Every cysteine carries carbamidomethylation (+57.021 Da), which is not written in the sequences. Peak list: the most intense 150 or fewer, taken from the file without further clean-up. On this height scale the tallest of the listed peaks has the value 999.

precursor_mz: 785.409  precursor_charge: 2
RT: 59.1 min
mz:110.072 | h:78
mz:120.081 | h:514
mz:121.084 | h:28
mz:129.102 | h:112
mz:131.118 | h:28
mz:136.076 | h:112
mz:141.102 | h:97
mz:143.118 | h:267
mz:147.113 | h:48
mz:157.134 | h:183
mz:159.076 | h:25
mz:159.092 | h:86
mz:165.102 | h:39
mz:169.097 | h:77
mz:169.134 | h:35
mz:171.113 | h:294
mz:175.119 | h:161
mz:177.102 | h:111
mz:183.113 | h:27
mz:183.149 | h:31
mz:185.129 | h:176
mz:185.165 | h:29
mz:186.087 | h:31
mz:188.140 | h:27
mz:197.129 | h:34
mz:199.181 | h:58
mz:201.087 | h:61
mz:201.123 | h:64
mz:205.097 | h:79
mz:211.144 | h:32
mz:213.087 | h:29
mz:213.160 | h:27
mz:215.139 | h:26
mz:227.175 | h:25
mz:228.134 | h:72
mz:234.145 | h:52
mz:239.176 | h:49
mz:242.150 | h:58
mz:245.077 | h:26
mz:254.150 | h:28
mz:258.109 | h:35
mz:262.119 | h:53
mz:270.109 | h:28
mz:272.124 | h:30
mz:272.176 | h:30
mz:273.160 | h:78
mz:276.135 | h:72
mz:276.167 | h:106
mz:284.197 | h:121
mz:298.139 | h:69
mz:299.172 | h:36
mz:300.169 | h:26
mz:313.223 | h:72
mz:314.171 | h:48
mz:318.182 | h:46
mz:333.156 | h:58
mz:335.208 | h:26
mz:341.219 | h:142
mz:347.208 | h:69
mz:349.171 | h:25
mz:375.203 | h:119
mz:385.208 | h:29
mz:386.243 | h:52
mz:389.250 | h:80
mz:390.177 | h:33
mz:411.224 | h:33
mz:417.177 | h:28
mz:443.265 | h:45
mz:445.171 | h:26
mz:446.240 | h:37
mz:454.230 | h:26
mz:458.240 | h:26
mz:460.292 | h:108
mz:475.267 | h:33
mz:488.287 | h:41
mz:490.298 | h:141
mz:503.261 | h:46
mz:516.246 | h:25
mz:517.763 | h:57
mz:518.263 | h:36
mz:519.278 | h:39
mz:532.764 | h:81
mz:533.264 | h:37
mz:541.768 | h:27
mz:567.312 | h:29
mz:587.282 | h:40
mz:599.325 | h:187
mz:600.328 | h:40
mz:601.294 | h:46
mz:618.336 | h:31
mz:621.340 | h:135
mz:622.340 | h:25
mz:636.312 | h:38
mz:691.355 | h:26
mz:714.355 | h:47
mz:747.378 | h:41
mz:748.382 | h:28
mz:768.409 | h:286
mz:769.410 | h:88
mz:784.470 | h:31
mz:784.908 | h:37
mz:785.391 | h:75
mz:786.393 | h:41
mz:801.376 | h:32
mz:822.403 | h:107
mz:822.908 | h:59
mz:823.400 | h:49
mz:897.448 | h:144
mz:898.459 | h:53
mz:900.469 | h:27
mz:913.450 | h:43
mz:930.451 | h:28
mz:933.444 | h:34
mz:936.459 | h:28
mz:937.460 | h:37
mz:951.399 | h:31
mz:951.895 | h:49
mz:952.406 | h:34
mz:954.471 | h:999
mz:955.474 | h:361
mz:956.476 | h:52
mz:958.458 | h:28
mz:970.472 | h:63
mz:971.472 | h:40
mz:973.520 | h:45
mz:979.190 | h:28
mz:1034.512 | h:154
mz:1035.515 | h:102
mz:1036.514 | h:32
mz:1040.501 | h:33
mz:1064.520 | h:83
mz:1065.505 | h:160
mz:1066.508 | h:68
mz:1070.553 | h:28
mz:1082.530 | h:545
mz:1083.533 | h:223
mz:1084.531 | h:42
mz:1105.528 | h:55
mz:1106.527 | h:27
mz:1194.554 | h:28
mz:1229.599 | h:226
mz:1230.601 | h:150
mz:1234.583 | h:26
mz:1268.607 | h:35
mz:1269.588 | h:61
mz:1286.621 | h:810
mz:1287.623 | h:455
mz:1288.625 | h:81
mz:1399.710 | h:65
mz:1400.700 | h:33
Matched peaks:
m/z 175.12: y1 +R
m/z 276.17: y2 +T
m/z 389.25: y3 +L
m/z 490.30: y4 +T
m/z 621.34: y5 +M
m/z 768.41: y6 +F
m/z 897.45: y7 +E
m/z 954.47: y8 +G
m/z 1082.53: y9 +Q
m/z 541.77: y9^2
m/z 1229.60: y10 +F
m/z 1286.62: y11 +G
m/z 1399.71: y12 +I
m/z 171.11: b2 +GL
m/z 284.20: b3 +I
m/z 341.22: b4 +G
m/z 488.29: b5 +F
m/z 936.46: y8-18
m/z 1064.52: y9-18
m/z 1065.51: y9-17
m/z 532.76: y9-18^2
m/z 1268.61: y11-18
m/z 1269.59: y11-17
m/z 691.36: y12-18^2
m/z 599.33: b6-17
m/z 143.12: a2
m/z 313.22: a4
m/z 460.29: a5
m/z 177.10: GF-28 internal
m/z 186.09: QG internal
m/z 197.13: TL-18 internal
m/z 199.18: LI-28 internal
m/z 205.10: GF internal
m/z 215.14: TL internal
m/z 227.18: LI internal
m/z 276.14: FQ internal
m/z 318.18: IGF internal
m/z 333.16: GFQ internal
m/z 390.18: GFQG internal
m/z 446.24: IGFQ internal
m/z 120.08: immonium F
m/z 121.08: immonium F 13C
m/z 533.26: y9-18^2 13C
m/z 600.33: b6-17 13C
m/z 622.34: y5 13C
m/z 769.41: y6 13C
m/z 898.46: y7 13C
m/z 955.47: y8 13C
m/z 956.48: y8 13C2
m/z 1066.51: y9-17 13C
m/z 1083.53: y9 13C
m/z 1084.53: y9 13C2
m/z 1230.60: y10 13C
m/z 1287.62: y11 13C
m/z 1288.63: y11 13C2
Putative peptide: GLIGFQGEFMTLTR, 0.99
Modifications: none
Molecular formula: C71H112N18O20S
Explained intensity: 64%
Backbone bonds with an ion: 12 of 13
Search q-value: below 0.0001
Species: Cupriavidus necator
Neutral mass: 1568.803 Da

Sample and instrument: The material is from Cupriavidus necator H16. Experimental condition: strain: H16 (DSM 428); genome: GCA_000009285.2; material: whole cells; setting: chemostat steady state; medium: minimal medium, ammonium limitation (fructose carbon source); dilution rate: 0.20 per hour. The sample was digested using trypsin. Instrument: Q Exactive HF; fragmentation: HCD.